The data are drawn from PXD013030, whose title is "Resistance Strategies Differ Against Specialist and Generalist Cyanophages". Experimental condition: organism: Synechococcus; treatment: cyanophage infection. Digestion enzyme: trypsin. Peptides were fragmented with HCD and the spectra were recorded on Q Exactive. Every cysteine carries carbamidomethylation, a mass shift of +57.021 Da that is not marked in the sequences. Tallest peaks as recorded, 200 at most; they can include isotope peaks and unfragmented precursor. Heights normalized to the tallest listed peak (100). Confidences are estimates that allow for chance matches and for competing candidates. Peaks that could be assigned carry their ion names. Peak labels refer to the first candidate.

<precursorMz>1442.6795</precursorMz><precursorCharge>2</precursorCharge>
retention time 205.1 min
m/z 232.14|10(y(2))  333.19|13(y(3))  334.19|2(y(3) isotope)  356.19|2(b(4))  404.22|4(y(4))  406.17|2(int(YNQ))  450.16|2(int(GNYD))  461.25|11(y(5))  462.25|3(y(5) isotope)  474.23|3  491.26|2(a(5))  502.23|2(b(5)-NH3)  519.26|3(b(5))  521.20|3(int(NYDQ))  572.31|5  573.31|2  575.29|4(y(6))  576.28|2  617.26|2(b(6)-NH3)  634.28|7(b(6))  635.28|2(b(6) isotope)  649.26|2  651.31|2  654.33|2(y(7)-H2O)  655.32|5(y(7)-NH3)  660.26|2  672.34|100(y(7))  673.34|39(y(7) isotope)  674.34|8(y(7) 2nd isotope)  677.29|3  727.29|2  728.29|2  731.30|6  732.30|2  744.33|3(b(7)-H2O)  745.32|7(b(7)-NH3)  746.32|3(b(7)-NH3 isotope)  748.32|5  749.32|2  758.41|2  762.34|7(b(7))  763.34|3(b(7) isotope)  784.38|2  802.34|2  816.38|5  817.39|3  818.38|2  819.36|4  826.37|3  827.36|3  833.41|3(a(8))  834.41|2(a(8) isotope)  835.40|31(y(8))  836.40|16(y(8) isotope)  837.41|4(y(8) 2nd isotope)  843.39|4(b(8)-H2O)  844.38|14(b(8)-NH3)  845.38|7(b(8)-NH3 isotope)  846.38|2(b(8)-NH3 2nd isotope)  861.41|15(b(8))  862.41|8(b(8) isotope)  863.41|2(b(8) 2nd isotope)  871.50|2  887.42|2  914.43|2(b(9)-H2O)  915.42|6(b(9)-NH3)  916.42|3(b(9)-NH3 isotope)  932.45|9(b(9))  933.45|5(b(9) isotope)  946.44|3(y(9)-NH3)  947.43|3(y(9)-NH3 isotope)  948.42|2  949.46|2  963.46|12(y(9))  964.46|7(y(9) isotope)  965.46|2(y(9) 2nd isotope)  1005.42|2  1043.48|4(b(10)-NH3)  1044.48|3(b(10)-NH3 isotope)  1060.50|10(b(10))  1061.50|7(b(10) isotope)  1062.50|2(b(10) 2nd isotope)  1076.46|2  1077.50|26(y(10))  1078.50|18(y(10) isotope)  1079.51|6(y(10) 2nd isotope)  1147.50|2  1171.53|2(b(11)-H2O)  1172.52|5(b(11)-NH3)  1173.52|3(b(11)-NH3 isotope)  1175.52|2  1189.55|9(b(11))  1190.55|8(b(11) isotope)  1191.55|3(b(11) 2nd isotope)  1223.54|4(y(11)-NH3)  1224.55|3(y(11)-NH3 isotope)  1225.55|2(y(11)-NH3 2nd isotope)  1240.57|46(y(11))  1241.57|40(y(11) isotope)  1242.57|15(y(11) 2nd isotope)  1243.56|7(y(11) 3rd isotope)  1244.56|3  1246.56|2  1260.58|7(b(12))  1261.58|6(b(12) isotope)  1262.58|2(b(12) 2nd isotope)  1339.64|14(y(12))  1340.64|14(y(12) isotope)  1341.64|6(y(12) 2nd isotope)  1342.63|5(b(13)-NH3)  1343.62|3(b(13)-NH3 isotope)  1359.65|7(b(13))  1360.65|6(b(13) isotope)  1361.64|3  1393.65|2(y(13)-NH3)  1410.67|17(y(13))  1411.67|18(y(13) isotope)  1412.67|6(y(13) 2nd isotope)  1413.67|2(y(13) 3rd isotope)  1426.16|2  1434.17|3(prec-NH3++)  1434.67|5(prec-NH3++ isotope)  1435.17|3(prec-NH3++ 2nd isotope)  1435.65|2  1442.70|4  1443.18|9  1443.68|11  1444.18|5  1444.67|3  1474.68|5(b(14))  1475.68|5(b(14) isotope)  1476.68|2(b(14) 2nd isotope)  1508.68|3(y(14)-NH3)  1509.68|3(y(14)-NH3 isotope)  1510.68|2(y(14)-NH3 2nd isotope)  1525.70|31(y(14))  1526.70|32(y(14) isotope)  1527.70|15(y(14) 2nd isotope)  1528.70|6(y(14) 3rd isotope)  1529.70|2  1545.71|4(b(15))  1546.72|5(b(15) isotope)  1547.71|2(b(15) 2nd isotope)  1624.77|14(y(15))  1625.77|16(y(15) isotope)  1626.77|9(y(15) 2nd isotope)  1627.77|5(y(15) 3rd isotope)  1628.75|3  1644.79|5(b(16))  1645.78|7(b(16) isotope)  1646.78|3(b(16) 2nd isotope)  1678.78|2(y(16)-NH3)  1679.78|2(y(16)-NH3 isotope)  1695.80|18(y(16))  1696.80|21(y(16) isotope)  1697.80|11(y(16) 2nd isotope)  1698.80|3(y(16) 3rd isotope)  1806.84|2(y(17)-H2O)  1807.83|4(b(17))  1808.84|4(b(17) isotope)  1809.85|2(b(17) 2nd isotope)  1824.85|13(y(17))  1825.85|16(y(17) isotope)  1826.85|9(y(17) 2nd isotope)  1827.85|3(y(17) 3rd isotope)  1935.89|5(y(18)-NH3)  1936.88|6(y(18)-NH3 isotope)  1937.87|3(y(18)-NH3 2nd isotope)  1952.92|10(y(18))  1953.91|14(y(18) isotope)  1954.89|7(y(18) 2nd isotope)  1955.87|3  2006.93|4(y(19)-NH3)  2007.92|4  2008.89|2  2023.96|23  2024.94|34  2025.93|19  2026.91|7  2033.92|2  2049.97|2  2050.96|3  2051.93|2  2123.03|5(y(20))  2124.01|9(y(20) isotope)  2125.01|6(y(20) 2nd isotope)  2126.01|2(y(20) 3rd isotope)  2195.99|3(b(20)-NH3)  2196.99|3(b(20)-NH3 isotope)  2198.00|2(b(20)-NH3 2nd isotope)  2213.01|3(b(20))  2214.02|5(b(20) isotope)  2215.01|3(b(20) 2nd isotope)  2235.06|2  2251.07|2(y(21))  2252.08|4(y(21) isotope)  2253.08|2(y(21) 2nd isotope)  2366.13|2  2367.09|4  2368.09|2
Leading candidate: LAGNYDQVAQEAVDAVYNQYPNGATGR, confident, 99%
Precursor error: +0.7 ppm; Share of listed intensity explained: 83%; Bonds covered: 22 of 26; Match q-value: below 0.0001; Observed mass: 2883.344 Da; Residues whose order the peaks leave open: L1-N4, G26-R27